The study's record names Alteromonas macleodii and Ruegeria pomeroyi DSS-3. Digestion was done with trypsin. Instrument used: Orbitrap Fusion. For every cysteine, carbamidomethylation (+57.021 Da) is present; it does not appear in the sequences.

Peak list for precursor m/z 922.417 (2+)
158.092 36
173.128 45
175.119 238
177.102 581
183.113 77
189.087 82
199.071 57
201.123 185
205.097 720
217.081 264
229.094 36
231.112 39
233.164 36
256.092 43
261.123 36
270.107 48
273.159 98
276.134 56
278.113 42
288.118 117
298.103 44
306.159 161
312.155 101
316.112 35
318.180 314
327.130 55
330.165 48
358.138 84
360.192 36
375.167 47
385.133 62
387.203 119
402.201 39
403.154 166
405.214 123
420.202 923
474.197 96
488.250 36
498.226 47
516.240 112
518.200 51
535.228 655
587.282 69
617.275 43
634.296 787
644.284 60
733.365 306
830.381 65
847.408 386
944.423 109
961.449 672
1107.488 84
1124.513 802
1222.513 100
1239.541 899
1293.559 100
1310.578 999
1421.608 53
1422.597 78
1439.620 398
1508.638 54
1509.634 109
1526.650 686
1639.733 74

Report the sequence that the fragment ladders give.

Precursor m/z = 922.417, charge = 2+, neutral mass = 1842.819 Da.

The y ions, taken from the C-terminus, build up from water plus a proton (19.018):
y1 175.119: +156.101 = R
y2 306.159: +131.040 = M
y3 420.202: +114.043 = N
y4 535.228: +115.026 = D
y5 634.296: +99.068 = V
y6 733.365: +99.069 = V
y7 847.408: +114.043 = N
y8 961.449: +114.041 = N
y9 1124.513: +163.064 = Y
y10 1239.541: +115.028 = D
y11 1310.578: +71.037 = A
y12 1439.620: +129.042 = E
y13 1526.650: +87.030 = S
y14 1639.733: +113.083 = L/I
How far from the last y ion to MH+? 204.09 = a mass that would fit F + G

The b-ion series, read from the N-terminus, with a start of 1.007 (one proton):
b2 205.097: +204.090 = a mass that would fit F + G
b3 318.180: +113.083 = L/I
b4 405.214: +87.034 = S

From these steps alone: <204.090>LSEADYNNVVDNMR. Leu and Ile weigh the same, so both are written L.

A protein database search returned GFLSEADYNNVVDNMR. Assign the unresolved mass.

GF accounts for the 204.090 gap (calc. 204.090).
Whole peptide: calculated 1842.821 Da, measured 1842.819.

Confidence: 0.99
Assigned peaks:
y1-NH3: 158.092
internal-LS-CO: 173.128
y1: 175.119
a2: 177.102
internal-LS-H2O: 183.113
internal-SE-CO: 189.087
internal-SE-H2O: 199.071
internal-LS: 201.123
b2: 205.097
internal-SE: 217.081
internal-NN: 229.094
internal-SEA-H2O: 270.107
internal-YN: 278.113
internal-SEA: 288.118
internal-EAD-H2O: 298.103
y2: 306.159
internal-LSE-H2O: 312.155
internal-EAD: 316.112
b3: 318.180
internal-LSE: 330.165
b4-H2O: 387.203
b4: 405.214
y3: 420.202
b5-H2O: 516.240
y4-NH3: 518.200
y4: 535.228
b6-H2O: 587.282
y5-NH3: 617.275
y5: 634.296
y6: 733.365
y7-NH3: 830.381
y7: 847.408
y8-NH3: 944.423
y8: 961.449
y9-NH3: 1107.488
y9: 1124.513
y10-NH3: 1222.513
y10: 1239.541
y11-NH3: 1293.559
y11: 1310.578
y12-H2O: 1421.608
y12-NH3: 1422.597
y12: 1439.620
y13-H2O: 1508.638
y13-NH3: 1509.634
y13: 1526.650
y14: 1639.733